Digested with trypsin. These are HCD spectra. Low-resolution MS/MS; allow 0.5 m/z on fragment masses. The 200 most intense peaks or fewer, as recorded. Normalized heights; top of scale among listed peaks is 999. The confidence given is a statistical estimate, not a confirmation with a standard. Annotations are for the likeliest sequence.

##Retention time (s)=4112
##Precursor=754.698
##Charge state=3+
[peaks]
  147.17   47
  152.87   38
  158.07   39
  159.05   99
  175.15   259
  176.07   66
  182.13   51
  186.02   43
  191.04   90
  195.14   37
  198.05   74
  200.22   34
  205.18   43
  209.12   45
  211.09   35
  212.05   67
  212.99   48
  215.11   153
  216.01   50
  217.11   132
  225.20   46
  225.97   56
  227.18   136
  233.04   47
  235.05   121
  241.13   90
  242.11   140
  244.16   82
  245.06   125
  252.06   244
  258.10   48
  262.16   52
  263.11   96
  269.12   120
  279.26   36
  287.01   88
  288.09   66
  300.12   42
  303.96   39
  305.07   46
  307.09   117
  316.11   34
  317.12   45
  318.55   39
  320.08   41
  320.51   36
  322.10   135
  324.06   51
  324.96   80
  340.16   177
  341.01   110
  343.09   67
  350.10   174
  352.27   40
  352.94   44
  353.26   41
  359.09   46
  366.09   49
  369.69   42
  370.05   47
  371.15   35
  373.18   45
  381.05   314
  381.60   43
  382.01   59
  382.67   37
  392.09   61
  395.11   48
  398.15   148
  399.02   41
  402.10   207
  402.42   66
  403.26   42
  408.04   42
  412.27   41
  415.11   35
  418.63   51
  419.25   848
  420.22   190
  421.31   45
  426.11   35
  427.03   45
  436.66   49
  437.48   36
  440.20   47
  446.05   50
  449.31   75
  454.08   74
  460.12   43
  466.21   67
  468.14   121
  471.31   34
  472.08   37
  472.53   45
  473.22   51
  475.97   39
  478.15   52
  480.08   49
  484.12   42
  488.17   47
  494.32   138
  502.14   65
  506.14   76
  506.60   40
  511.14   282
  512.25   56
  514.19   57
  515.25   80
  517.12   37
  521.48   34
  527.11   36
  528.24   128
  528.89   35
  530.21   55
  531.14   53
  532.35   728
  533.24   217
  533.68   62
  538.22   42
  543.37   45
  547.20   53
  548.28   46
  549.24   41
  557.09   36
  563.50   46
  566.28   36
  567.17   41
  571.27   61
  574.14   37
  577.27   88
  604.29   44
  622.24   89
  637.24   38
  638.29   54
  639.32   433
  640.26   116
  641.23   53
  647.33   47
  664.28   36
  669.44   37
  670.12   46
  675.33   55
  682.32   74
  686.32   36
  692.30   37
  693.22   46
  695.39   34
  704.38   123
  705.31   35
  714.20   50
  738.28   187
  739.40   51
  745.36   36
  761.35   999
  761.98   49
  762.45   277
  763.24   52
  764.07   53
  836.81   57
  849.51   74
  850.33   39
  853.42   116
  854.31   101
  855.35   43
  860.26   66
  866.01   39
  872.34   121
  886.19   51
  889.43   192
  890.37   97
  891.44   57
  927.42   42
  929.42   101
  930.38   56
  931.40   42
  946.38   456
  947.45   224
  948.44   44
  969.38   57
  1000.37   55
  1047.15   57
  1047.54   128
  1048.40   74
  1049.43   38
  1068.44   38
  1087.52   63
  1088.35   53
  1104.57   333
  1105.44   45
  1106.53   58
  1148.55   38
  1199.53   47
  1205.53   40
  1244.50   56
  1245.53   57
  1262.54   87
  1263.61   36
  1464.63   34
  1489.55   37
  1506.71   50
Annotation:
* 175.15 = y1
* 241.13 = a2
* 252.06 = b2-NH3
* 269.12 = b2
* 322.10 = y2
* 381.05 = y7^2+ or b3-NH3
* 398.15 = b3
* 399.02 = b3 iso1
* 402.10 = y3-NH3
* 419.25 = y3
* 420.22 = y3 iso1
* 511.14 = b4
* 512.25 = b4 iso1
* 532.35 = y4
* 533.24 = y4 iso1
* 622.24 = b5-NH3
* 639.32 = b5
* 640.26 = b5 iso1
* 647.33 = y5
* 704.38 = y6
* 738.28 = b6
* 739.40 = b6 iso1
* 761.35 = y7
* 853.42 = b7
* 872.34 = y8-NH3
* 889.43 = y8
* 890.37 = y8 iso1
* 929.42 = y9-NH3
* 930.38 = y9-NH3 iso1
* 946.38 = y9
* 947.45 = y9 iso1
* 1000.37 = b8
* 1047.54 = y10
* 1048.40 = y10 iso1
* 1104.57 = y11
* 1105.44 = y11 iso1
* 1205.53 = y12
* 1262.54 = y13
* 1263.61 = y13 iso1
Top hit: [Carbamidomethyl]-NPELQVDFGTGTGQGGDIPFR (prob. 60%)